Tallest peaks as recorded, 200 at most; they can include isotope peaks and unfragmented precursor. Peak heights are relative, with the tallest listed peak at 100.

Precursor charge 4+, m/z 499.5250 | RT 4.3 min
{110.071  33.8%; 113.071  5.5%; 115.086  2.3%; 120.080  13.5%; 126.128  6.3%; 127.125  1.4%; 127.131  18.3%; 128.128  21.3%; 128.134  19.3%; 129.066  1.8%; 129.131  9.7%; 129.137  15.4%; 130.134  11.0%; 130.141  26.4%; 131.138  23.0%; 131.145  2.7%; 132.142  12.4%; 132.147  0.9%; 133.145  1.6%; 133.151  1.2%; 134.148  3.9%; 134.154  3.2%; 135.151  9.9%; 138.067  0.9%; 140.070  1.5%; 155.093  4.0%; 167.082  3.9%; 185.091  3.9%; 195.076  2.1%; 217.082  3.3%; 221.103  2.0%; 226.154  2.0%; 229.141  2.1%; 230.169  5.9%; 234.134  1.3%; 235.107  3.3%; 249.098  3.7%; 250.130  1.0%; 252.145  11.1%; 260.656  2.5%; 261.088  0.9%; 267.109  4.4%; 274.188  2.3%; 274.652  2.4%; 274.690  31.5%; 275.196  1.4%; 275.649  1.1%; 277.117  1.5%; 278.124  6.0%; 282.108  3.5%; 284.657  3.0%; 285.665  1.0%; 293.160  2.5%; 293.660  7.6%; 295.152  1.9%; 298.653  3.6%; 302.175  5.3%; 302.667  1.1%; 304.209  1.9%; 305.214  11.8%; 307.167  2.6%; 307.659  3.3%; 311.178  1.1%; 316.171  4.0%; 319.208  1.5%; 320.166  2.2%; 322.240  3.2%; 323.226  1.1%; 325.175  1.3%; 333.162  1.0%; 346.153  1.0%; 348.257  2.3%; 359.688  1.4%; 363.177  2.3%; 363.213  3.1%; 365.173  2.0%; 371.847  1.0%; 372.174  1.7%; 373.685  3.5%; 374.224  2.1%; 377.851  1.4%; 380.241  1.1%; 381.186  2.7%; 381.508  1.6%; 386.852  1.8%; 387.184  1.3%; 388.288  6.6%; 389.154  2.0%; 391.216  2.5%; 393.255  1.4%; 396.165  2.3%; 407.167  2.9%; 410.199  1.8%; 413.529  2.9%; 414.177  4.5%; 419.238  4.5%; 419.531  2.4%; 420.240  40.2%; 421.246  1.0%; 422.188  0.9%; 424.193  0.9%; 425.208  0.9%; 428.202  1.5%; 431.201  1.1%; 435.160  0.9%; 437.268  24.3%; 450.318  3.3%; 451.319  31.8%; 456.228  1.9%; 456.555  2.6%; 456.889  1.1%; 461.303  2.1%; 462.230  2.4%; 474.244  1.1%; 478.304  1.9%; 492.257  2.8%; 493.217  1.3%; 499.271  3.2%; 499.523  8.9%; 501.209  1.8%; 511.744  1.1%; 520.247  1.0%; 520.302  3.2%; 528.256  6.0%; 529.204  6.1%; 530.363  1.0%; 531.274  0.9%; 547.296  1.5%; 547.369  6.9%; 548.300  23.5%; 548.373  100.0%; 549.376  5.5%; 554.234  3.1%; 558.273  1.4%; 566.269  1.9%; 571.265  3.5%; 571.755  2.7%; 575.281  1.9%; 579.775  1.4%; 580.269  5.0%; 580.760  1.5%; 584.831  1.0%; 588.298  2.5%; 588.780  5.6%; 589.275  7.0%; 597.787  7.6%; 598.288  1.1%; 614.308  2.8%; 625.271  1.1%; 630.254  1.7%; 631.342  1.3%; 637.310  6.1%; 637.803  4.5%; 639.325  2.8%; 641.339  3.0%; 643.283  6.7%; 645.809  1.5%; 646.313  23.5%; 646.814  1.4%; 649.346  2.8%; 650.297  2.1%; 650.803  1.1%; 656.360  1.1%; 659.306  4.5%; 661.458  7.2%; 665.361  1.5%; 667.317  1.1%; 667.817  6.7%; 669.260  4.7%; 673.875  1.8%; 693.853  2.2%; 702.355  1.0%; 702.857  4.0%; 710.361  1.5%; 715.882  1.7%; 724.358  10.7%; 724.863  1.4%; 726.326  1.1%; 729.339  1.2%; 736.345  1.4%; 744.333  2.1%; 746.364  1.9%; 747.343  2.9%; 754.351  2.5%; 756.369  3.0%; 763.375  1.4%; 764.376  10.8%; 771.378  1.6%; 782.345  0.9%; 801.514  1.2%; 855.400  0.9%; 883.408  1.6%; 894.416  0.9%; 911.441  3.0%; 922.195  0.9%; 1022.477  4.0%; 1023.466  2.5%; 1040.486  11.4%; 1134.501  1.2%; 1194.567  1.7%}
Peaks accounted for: 451.319 = y1; 548.373 = y2; 274.690 = y2++; 661.458 = y3; 478.304 = y5++; 319.208 = y5+++; 673.875 = y8++; 420.240 = b1; 548.300 = b2; 649.346 = b3; 764.376 = b4; 911.441 = b5; 1040.486 = b6; 589.275 = b7++; 667.817 = b8++; 724.358 = b9++; 530.363 = y2-H2O; 801.514 = y4-NH3; 665.361 = y8-NH3++; 715.882 = y9-NH3++; 531.274 = b2-NH3; 631.342 = b3-H2O; 746.364 = b4-H2O; 747.343 = b4-NH3; 894.416 = b5-NH3; 1022.477 = b6-H2O; 1023.466 = b6-NH3; 580.269 = b7-H2O++; 580.760 = b7-NH3++; 659.306 = b8-NH3++; 520.302 = a2; 499.523 = p++++; 217.082 = internal-TD; 249.098 = internal-EH-H2O; 267.109 = internal-EH; 277.117 = internal-FE; 295.152 = internal-HR(cit); 396.165 = internal-FEH-H2O; 414.177 = internal-FEH; 424.193 = internal-EHR(cit); 529.204 = internal-DFEH; 571.265 = internal-FEHR(cit); 110.071 = immonium H; 120.080 = immonium F; 305.214 = tag ion; 126.128 = reporter ion; 127.125 = reporter ion; 127.131 = reporter ion; 128.128 = reporter ion; 128.134 = reporter ion; 129.131 = reporter ion; 129.137 = reporter ion; 130.134 = reporter ion; 130.141 = reporter ion; 131.138 = reporter ion; 131.145 = reporter ion; 132.142 = reporter ion; 132.147 = reporter ion; 133.145 = reporter ion; 133.151 = reporter ion; 134.148 = reporter ion; 134.154 = reporter ion; 135.151 = reporter ion; 421.246 = b1 iso1; 549.376 = y2 iso1; 724.863 = b9++ iso1
Suggested sequence: (tmtpro)-DQTDFEHR(cit)IPK(tmtpro)
Posterior probability: 0.90
Modified residues: a TMTpro tag on the N-terminus, citrullination on R8 and a TMTpro tag on K11
Chemical formula: C76[13C]14H141N19[15N]4O27
Precursor mass error: -0.5 ppm
Explained intensity: 62%
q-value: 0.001

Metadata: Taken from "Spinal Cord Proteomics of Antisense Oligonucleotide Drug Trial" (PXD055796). Organism of origin: Homo sapiens. Proteolytic enzyme: trypsin. For these measurements the instrument was Orbitrap Astral and fragmentation was done by HCD.